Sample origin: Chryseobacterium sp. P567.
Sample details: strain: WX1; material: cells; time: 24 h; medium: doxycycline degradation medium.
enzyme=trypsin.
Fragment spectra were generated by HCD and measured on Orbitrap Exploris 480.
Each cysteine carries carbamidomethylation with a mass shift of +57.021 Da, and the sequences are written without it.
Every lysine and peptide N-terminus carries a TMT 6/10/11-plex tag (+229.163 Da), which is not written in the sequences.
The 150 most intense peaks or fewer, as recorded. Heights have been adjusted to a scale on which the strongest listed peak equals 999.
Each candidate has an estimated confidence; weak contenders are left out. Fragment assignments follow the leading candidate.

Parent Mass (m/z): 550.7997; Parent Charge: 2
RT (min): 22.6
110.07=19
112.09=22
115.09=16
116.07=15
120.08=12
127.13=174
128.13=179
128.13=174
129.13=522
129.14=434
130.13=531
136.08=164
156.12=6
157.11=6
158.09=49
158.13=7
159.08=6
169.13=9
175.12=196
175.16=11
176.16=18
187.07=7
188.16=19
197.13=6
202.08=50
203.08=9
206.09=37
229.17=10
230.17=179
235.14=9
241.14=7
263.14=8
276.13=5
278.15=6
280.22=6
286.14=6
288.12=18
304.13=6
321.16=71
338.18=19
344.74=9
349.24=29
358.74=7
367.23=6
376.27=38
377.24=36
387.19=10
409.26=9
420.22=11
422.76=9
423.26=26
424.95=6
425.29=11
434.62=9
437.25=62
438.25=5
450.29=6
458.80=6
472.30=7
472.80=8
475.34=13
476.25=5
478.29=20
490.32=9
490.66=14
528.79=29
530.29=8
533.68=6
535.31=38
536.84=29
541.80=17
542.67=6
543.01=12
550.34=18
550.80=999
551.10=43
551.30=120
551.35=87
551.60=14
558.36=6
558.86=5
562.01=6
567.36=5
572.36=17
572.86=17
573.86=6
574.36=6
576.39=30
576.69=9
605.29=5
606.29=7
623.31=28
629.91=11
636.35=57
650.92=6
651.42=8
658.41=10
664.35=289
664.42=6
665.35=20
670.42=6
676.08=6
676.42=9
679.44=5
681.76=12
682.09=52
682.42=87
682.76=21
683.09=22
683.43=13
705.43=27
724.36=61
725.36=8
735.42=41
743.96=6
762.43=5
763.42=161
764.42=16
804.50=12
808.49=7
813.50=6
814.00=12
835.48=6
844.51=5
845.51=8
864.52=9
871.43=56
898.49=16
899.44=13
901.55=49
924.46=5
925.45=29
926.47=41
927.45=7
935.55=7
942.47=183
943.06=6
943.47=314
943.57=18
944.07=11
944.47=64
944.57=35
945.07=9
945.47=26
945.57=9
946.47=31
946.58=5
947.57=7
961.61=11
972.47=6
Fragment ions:
175.12	y1+
338.18	y2+
437.25	y3+
623.31	y5+
724.36	y6+
377.24	b1+
478.29	b2+
535.31	b3+
664.35	b4+
763.42	b5+
926.47	b6+
157.11	y1-H2O+
158.09	y1-NH3+
321.16	y2-NH3+
420.22	y3-NH3+
606.29	y5-NH3+
349.24	a1+
450.29	a2+
636.35	a4+
735.42	a5+
898.49	a6+
541.80	prec-H2O++
550.80	prec++
286.14	internal GEV
288.12	internal TGE
387.19	internal TGEV
112.09	imm. R-NH3
120.08	imm. F
136.08	imm. Y
230.17	tag ion
127.13	tag reporter
128.13	tag reporter
128.13	tag reporter
129.13	tag reporter
129.14	tag reporter
130.13	tag reporter
438.25	y3+ isotope
551.30	prec++ isotope
665.35	b4+ isotope
725.36	y6+ isotope
764.42	b5+ isotope
Best hit: FTGEVYR
Confidence: 0.98
PTMs: only the fixed ones | Formula: C48[13C]4H78N11[15N]O14 | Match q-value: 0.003